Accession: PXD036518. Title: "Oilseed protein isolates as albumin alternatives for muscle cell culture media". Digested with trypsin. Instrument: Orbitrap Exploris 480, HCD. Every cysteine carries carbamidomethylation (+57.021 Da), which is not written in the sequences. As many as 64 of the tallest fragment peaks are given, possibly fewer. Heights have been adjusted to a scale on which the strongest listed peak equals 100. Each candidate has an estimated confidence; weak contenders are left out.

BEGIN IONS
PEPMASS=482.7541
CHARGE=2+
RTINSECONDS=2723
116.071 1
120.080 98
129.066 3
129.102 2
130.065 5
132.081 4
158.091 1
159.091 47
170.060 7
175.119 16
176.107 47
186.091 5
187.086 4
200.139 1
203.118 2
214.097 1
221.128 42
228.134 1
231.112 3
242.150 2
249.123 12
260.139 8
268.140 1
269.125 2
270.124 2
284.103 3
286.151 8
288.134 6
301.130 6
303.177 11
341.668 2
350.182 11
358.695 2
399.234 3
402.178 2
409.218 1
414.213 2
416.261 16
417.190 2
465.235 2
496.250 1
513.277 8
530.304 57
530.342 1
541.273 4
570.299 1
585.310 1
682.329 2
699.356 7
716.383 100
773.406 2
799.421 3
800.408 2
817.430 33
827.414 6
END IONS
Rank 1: FTWNIQR
ID confidence: 99%
Modifications: none
Intensity explained: 82%
Bonds covered: 6 of 6
Order not fixed by the main ion series: none
What each peak is: y5 (716.383), imm(F) (120.080), y4 (530.304), imm(W) (159.091), a2 (221.128), y6 (817.430), y1 (175.119), y3 (416.261), b2 (249.123), y2 (303.177), y5-NH3^2 (350.182), y2-NH3 (286.151), TW-CO internal (260.139), y4-NH3 (513.277), y5-NH3 (699.356), TW internal (288.134), WN internal (301.130), y6-H2O (799.421), b2-H2O (231.112), y3-NH3 (399.234), TW-H2O internal (270.124), y6-NH3 (800.408), WNI internal (414.213), b3-H2O (417.190), IQ internal (242.150), TWN internal (402.178), y5^2 (358.695), y1-NH3 (158.091), NI-CO internal (200.139), y6^2 (409.218), NI internal (228.134)